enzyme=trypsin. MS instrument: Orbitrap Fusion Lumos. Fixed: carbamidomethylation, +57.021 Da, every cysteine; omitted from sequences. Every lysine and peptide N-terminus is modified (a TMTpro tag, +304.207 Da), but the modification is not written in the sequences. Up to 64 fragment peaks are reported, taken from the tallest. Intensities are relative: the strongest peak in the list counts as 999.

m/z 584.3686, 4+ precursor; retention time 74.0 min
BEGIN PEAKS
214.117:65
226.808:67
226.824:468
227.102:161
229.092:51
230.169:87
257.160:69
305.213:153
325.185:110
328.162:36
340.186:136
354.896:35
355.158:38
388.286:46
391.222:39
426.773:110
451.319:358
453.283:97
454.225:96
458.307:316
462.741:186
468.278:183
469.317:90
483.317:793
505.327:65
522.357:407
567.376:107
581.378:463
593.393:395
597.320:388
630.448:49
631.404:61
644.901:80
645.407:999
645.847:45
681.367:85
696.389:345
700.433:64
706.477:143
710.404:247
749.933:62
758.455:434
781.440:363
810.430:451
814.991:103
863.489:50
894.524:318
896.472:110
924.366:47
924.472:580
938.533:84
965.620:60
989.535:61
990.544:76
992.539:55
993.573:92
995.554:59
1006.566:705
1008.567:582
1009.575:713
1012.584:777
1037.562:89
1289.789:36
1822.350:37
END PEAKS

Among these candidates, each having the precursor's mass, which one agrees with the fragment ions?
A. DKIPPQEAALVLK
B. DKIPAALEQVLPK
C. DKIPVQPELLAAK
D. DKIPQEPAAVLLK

Best fit: C
How many b and y ions does each candidate match? 4 for A, 4 for B, 11 for C and 4 for D.

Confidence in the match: 0.99
Annotation: 451.32 y1, 522.36 y2, 593.39 y3, 706.48 y4, 426.77 b2^2+, 965.62 b3, 483.32 b3^2+, 581.38 b5^2+, 645.41 b6^2+, 758.46 b8^2+, 814.99 b9^2+, 505.33 y2-NH3, 749.93 b8-NH3^2+, 325.19 PVQ internal, 340.19 PEL internal, 355.16 QPE internal, 305.21 cleaved tag
Likely co-fragmented peptide: YLEALVR (2+), giving 458.31 y4, 700.43 y6, 710.40 b3, 781.44 b4, 894.52 b5